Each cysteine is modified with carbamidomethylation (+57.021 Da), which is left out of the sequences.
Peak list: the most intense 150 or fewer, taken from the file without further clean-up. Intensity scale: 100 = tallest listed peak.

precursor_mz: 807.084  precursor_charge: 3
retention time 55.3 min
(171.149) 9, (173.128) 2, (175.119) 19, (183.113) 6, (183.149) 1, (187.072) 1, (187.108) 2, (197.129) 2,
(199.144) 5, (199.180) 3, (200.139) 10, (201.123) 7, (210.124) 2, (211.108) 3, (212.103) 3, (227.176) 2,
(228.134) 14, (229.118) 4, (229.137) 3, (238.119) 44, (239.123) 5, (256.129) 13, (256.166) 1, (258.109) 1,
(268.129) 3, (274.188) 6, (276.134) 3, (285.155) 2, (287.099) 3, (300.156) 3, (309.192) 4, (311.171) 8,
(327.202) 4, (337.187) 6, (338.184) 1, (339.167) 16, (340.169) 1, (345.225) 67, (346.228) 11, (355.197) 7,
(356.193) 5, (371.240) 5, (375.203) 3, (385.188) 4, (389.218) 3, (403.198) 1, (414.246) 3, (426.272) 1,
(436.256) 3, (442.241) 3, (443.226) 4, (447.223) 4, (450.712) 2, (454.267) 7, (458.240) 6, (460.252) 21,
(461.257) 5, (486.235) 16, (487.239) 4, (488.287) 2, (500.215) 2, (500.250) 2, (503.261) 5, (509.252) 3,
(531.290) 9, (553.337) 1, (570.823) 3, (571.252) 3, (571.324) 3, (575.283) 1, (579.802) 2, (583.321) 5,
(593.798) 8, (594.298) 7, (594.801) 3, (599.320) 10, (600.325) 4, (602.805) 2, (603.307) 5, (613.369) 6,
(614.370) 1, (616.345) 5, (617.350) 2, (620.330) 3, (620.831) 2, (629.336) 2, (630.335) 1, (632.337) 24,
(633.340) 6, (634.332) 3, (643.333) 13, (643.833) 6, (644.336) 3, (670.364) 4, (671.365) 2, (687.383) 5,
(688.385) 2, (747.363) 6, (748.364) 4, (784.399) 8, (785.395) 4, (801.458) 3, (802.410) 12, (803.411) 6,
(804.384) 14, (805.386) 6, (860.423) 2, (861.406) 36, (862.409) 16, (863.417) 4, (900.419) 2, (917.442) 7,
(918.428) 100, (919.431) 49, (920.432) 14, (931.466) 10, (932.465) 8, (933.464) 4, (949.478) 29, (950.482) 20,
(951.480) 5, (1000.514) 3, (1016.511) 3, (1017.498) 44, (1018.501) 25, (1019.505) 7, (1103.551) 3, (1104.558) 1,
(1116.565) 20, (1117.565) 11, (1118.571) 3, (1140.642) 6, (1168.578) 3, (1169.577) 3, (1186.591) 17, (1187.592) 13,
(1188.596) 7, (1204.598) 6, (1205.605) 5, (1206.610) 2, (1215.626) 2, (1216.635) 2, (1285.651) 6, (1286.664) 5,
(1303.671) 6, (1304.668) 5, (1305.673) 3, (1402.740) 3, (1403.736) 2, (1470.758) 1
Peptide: QVGAFLADFPGTVVVGGGDTAN(deam)AVR
Conf.: 0.99
Modified residues: deamidation on N22 | Molecular formula: C107H167N29O35 | Bond coverage: 22 of 24 | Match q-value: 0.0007 | Species: Coprothermobacter proteolyticus | Order not shown by the fragments: Q1-V2, P10-G11
Peak identities: 175.119 is y1, 274.188 is y2, 345.225 is y3, 460.252 is y4, 531.290 is y5, 632.337 is y6, 747.363 is y7, 804.384 is y8, 861.406 is y9, 918.428 is y10, 1017.498 is y11, 509.252 is y11++, 1116.565 is y12, 1215.626 is y13, 1470.758 is y16, 228.134 is b2, 285.155 is b3, 356.193 is b4, 503.261 is b5, 616.345 is b6, 687.383 is b7, 802.410 is b8, 949.478 is b9, 1103.551 is b11, 1204.598 is b12, 1303.671 is b13, 1402.740 is b14, 442.241 is y4-H2O, 443.226 is y4-NH3, 900.419 is y10-H2O, 450.712 is y10-H2O++, 500.250 is y11-H2O++, 210.124 is b2-H2O, 211.108 is b2-NH3, 268.129 is b3-NH3, 338.184 is b4-H2O, 339.167 is b4-NH3, 486.235 is b5-NH3, 599.320 is b6-NH3, 784.399 is b8-H2O, 931.466 is b9-H2O, 1186.591 is b12-H2O, 1285.651 is b13-H2O, 200.139 is a2, 171.149 is int. VV-CO, 173.128 is int. TV-CO, 183.113 is int. TV-H2O, 187.072 is int. AD, 199.144 is int. VV, 201.123 is int. TV, 238.119 is int. PGT-H2O, 256.129 is int. PGT, 256.166 is int. VVG, 258.109 is int. AN(deam)A, 276.134 is int. GAF, 287.099 is int. GGGD, 300.156 is int. LAD, 355.197 is int. PGTV, 375.203 is int. VGAF, 389.218 is int. GAFL, 403.198 is int. FPGT, 447.223 is int. FLAD, 454.267 is int. PGTVV, 553.337 is int. PGTVVV, 229.137 is b2 isotope, 239.123 is int. PGT-H2O isotope, 340.169 is b4-NH3 isotope, 346.228 is y3 isotope, 461.257 is y4 isotope, 487.239 is b5-NH3 isotope, 600.325 is b6-NH3 isotope, 617.350 is b6 isotope, 633.340 is y6 isotope, 688.385 is b7 isotope, 748.364 is y7 isotope, 785.395 is b8-H2O isotope, 803.411 is b8 isotope, 805.386 is y8 isotope, 862.409 is y9 isotope, 863.417 is y9 2nd isotope, 919.431 is y10 isotope, 920.432 is y10 2nd isotope, 932.465 is b9-H2O isotope, 933.464 is b9-H2O 2nd isotope, 950.482 is b9 isotope, 951.480 is b9 2nd isotope, 1018.501 is y11 isotope, 1019.505 is y11 2nd isotope, 1104.558 is b11 isotope, 1117.565 is y12 isotope, 1118.571 is y12 2nd isotope, 1187.592 is b12-H2O isotope, 1188.596 is b12-H2O 2nd isotope, 1205.605 is b12 isotope, 1206.610 is b12 2nd isotope, 1216.635 is y13 isotope, 1286.664 is b13-H2O isotope, 1304.668 is b13 isotope, 1305.673 is b13 2nd isotope, 1403.736 is b14 isotope

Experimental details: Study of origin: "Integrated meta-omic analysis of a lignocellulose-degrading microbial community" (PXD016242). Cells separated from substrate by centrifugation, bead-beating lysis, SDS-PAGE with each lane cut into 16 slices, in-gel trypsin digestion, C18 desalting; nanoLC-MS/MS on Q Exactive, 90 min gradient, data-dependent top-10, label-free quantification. Sample conditions: organism: SEM1b microbial consortium (Ruminiclostridium thermocellum, Coprothermobacter proteolyticus, Methanothermobacter thermautotrophicus and others); material: cells from culture; medium: spruce cellulose medium; time: 38 h. Enzyme used for proteolysis: trypsin. Data were collected with HCD fragmentation on Q Exactive.